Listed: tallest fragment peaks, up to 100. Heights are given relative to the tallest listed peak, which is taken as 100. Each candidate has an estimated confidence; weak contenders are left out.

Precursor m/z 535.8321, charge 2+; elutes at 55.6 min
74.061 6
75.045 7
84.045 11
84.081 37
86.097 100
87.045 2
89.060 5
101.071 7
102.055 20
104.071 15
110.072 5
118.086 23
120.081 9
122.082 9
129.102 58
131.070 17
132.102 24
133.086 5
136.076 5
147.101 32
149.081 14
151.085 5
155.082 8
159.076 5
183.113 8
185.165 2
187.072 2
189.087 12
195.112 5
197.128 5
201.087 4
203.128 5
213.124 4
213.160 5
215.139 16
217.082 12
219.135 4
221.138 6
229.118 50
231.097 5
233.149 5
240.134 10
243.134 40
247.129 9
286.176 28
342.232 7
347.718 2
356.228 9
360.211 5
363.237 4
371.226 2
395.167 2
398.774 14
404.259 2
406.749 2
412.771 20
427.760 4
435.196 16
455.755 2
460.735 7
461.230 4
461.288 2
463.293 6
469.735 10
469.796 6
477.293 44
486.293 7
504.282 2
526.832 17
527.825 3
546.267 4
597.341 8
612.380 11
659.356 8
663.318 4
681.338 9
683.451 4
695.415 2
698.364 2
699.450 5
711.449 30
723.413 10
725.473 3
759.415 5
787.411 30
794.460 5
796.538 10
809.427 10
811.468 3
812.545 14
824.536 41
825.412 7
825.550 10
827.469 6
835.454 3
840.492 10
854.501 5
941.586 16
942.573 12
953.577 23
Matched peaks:
118.086 → y1
247.129 → y2
360.211 → y3
942.573 → y8
612.380 → b5
711.449 → b6
356.228 → b6++
824.536 → b7
412.771 → b7++
953.577 → b8
477.293 → b8++
229.118 → y2-H2O
240.134 → b2-H2O
347.718 → b6-NH3++
404.259 → b7-NH3++
796.538 → a7
526.832 → precursor-H2O++
84.045 → imm. E-H2O
84.081 → imm. K-NH3
86.097 → imm. L/I
102.055 → imm. E
Peptide call: KERVVVLEV [confident]
Modifications: none; Elemental formula: C48H87N13O14; Calculated mass: 1069.6495 Da; Precursor error: +0.1 ppm; Explained intensity: 41%; Protein match: Ubiquitin carboxyl-terminal hydrolase 19 (USP19, O94966); Location: 769-777; Neutral mass: 1069.650 Da

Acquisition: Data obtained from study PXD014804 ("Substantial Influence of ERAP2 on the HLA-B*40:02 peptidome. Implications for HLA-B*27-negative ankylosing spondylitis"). Biological source: Homo sapiens. No protease step here; the peptides were measured undigested. Precursors were fragmented using HCD; instrument: Q Exactive.